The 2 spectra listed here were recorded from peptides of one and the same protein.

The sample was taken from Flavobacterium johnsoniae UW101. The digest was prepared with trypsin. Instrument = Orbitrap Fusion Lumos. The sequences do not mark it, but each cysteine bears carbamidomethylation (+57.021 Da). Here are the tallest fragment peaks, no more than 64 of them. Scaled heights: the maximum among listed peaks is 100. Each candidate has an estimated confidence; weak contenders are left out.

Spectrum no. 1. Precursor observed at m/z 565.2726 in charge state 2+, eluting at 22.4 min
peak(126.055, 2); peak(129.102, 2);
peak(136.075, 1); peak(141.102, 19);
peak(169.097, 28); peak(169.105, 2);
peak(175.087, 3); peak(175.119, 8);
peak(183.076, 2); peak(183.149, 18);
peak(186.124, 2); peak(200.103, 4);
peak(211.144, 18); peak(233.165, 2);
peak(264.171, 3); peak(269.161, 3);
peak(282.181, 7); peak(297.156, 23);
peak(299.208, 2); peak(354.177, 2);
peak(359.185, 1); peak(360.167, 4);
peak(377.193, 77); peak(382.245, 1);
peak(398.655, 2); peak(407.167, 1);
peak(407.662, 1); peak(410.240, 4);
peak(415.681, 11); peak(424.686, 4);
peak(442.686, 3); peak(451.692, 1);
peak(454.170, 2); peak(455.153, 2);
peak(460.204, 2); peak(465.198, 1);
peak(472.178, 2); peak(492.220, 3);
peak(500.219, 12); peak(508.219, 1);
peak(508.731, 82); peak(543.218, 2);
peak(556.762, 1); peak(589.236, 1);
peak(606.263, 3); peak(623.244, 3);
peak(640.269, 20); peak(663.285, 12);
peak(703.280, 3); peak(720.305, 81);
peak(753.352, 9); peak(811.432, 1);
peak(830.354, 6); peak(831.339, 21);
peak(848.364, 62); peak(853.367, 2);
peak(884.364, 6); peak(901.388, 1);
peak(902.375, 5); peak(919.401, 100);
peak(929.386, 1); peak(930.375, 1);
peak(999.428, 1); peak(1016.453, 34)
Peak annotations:
* 141.102 = int(PA-28)
* 169.097 = int(PA)
* 175.119 = y1
* 183.149 = a2
* 200.103 = int(AQ)
* 211.144 = b2
* 264.171 = b3-18
* 282.181 = b3
* 297.156 = int(PAQ)
* 354.177 = int(PAQG)
* 359.185 = y2-18
* 360.167 = y2-17
* 377.193 = y2
* 382.245 = a4
* 410.240 = b4
* 415.681 = y7-18^2
* 424.686 = y7^2
* 451.692 = y8-17^2
* 460.204 = y8^2
* 492.220 = y3
* 500.219 = y9-17^2
* 508.731 = y9^2
* 556.762 = precursor-17^2
* 589.236 = y4-17
* 606.263 = y4
* 663.285 = y5
* 703.280 = y6-17
* 720.305 = y6
* 753.352 = b8
* 830.354 = y7-18
* 831.339 = y7-17
* 848.364 = y7
* 901.388 = y8-18
* 902.375 = y8-17
* 919.401 = y8
* 999.428 = y9-17
* 1016.453 = y9
Best match: IPAQGGNDW[+15.9949]R
Certainty: good, 90%
Could also be: none in contention

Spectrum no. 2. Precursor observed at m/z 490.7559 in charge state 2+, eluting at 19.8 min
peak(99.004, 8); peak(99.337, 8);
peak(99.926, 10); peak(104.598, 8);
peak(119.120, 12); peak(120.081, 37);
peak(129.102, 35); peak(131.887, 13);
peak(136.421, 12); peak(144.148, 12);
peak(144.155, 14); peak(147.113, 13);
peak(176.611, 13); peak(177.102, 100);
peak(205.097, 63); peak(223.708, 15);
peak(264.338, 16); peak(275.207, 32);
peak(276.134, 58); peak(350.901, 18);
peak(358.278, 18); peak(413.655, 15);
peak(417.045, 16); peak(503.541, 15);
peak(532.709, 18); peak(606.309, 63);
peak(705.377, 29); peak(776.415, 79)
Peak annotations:
* 120.081 = immonium F
* 129.102 = y1-18
* 147.113 = y1
* 177.102 = a2
* 205.097 = b2
* 275.207 = y2
* 276.134 = b3
* 606.309 = y5
* 705.377 = y6
* 776.415 = y7
Best match: GFAVTDDKK
Certainty: firm, 99%
Could also be: none in contention

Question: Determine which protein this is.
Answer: PKD domain containing protein (Fjoh_1410, A5FK25).

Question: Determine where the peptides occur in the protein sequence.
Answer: IPAQGGNDWR (199-208), GFAVTDDKK (286-294).

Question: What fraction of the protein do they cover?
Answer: 19 of its 439 residues (4%).